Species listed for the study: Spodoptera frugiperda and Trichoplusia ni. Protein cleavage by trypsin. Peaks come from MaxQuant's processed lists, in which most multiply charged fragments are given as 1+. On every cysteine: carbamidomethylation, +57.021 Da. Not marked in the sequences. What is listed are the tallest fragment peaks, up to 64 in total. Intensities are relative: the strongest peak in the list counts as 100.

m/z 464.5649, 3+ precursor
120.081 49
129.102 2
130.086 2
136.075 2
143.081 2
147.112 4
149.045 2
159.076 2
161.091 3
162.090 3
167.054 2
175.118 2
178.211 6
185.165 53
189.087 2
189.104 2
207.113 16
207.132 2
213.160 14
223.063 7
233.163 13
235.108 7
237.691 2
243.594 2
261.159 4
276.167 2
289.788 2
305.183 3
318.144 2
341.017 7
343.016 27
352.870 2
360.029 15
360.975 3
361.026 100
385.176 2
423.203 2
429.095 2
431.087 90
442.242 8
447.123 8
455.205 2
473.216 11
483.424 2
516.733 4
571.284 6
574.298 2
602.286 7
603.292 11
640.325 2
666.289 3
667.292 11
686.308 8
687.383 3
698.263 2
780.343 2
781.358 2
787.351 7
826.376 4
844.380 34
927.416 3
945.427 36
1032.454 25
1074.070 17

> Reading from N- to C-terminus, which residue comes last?
Lysine [K].

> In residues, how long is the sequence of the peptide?
13 residues long.

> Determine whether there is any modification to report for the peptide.
Negative.

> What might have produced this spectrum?
VIFSTGTDEHGTK
Match confidence: 0.99
Could also be: none in contention

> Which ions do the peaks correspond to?
immonium F at 120.081, y1-H2O at 129.102, y1-NH3 at 130.086, y1 at 147.112, a2 at 185.165, b2 at 213.160, y3 at 305.183, y7-H2O^2 at 385.176, y4 at 442.242, y9^2 at 473.216, y10^2 at 516.733, y5 at 571.284, y6 at 686.308, y7 at 787.351, y8-H2O at 826.376, y8 at 844.380, y9-H2O at 927.416, y9 at 945.427, y10 at 1032.454

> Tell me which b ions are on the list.
b2.